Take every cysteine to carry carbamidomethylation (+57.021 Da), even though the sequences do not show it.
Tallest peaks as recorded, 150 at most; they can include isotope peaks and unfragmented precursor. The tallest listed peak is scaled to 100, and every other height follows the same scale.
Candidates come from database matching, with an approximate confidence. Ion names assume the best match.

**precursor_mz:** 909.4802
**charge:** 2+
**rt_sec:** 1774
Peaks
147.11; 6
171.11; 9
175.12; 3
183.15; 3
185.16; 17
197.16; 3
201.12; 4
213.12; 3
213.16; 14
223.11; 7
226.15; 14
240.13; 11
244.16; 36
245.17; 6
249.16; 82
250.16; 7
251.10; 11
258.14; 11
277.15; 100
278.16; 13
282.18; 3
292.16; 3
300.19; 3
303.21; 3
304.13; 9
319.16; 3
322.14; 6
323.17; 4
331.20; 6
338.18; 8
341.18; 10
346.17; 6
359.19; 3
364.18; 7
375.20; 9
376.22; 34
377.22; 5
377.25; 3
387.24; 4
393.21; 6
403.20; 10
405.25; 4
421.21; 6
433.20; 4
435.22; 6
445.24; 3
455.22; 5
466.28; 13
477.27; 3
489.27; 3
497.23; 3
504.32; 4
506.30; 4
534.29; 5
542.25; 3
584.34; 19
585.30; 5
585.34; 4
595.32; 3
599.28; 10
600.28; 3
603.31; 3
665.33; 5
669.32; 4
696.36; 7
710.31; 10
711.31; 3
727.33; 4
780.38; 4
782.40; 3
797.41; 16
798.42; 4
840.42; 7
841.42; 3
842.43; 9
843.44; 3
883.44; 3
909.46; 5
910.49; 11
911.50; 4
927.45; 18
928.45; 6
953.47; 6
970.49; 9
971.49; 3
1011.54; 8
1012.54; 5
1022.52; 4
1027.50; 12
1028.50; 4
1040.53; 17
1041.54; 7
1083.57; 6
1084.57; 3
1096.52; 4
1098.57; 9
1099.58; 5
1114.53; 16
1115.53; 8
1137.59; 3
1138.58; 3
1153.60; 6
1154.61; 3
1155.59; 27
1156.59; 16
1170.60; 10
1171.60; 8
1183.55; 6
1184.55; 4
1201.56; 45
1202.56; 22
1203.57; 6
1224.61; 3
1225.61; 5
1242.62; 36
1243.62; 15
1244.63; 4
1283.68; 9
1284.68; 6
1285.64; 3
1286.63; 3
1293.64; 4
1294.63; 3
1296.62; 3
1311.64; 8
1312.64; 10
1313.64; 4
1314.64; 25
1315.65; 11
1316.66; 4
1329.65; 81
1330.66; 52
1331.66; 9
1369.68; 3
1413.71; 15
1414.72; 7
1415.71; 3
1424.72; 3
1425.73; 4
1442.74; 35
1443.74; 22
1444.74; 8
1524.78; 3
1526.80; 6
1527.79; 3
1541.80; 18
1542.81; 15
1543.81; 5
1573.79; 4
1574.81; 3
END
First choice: unknown
Several fragments fit a peptide of similar m/z: VASYILSLQGSNPKDPK [z=2] - 147.11: y1; 171.11: b2; 244.16: y2; 258.14: b3; 359.19: y3; 421.21: b4; 534.29: b5; 584.34: y5

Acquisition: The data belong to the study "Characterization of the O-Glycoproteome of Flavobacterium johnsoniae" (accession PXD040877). The sample was taken from Flavobacterium johnsoniae UW101. Sample details: strain: UW101; material: soluble fraction; extract: SDS-PAGE gel bands, trypsin digest. The protease here was trypsin. Acquisition instrument: Orbitrap Fusion Lumos.